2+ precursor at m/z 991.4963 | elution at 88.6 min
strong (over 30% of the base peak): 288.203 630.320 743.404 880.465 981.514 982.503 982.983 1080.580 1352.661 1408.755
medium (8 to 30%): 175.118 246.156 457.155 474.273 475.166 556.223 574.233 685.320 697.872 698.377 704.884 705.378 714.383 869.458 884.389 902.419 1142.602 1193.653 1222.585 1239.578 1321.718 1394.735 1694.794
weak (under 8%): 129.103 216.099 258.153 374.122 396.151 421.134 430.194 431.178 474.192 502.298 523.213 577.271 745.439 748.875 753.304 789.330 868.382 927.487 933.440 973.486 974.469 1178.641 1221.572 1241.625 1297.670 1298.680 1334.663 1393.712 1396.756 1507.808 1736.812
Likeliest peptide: EDETVSQIVTHLPTGEAR - favoured; else EEDTVSQIVTHLPTGEAR - outside chance
The fragments do not clearly separate these candidates.
Neutral mass: 1980.978 Da
Labelled peaks (top candidate): [(175.12, "y1"), (246.16, "y2"), (630.32, "y6"), (743.40, "y7"), (880.47, "y8"), (981.51, "y9"), (1080.58, "y10"), (1193.65, "y11"), (1321.72, "y12"), (1408.76, "y13"), (704.88, "y13^2"), (1507.81, "y14"), (869.46, "y16^2"), (374.12, "b3"), (475.17, "b4"), (574.23, "b5"), (789.33, "b7"), (902.42, "b8"), (1239.58, "b11"), (1352.66, "b12"), (1736.81, "b16"), (457.16, "b4-18"), (556.22, "b5-18"), (884.39, "b8-18"), (1221.57, "b11-18"), (1334.66, "b12-18"), (982.50, "prec-18^2"), (982.98, "prec-17^2"), (216.10, "internal SQ"), (1222.59, "b11-18 M+1")]

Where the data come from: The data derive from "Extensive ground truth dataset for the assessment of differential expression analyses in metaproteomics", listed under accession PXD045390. The protease here was trypsin. The instrument in this experiment was Orbitrap Exploris 480; ions were fragmented by HCD.